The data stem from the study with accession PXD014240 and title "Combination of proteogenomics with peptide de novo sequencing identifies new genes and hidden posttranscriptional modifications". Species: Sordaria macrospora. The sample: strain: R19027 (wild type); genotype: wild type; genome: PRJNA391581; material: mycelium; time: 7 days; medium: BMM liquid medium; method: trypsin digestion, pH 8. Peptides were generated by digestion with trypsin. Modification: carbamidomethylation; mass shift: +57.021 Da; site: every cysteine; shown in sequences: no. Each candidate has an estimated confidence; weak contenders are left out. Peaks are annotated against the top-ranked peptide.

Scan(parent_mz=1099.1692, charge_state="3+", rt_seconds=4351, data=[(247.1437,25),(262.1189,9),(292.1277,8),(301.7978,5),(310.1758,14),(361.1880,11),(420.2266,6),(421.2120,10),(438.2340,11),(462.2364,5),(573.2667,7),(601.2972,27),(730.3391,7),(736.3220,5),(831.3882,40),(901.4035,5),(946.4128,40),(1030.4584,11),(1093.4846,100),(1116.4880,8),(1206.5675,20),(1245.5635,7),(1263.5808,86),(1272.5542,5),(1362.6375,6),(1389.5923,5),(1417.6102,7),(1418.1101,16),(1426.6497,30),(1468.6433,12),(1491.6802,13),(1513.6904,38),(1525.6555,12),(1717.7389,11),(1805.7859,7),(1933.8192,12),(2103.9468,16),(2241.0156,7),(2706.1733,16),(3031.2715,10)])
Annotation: y(2) at 310.1758, y(3) at 438.2340, y(4) at 601.2972, y(5) at 730.3391, y(6) at 831.3882, y(7) at 946.4128, y(8) at 1093.4846, y(9) at 1206.5675, y(10) at 1263.5808, y(11) at 1426.6497, y(12) at 1513.6904, y(16) at 1933.8192, y(18) at 2103.9468, y(19) at 2241.0156, y(23) at 2706.1733, y(25)²⁺ at 1417.6102, b(2) at 247.1437, b(3) at 361.1880, b(4) at 462.2364, b(13) at 1362.6375, b(14) at 1491.6802, y(3)-H2O at 420.2266, y(3)-NH3 at 421.2120, y(10)-H2O at 1245.5635, b(6)-NH3 at 573.2667, b(7)-NH3 at 736.3220, internal FN at 262.1189, internal YQ at 292.1277, y(25)²⁺ 13C at 1418.1101
Candidate peptides: {"VFNTGAYNTSHGIESGFSYGIFDTEYQYK": "very strong, 99%"}
Modified residues: none
Explained intensity: 87%
Bond coverage: 19 of 28
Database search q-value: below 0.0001
Protein match: Uncharacterized protein (SMACR_01542, A0A8S9A5C1)
Location: 53-81
Species: Sordaria macrospora
Measured neutral mass: 3294.486 Da
Order not fixed by the main ion series: V1-F2, G5-A6, Y7-S10, G12-I13, S15-F17, Y28-K29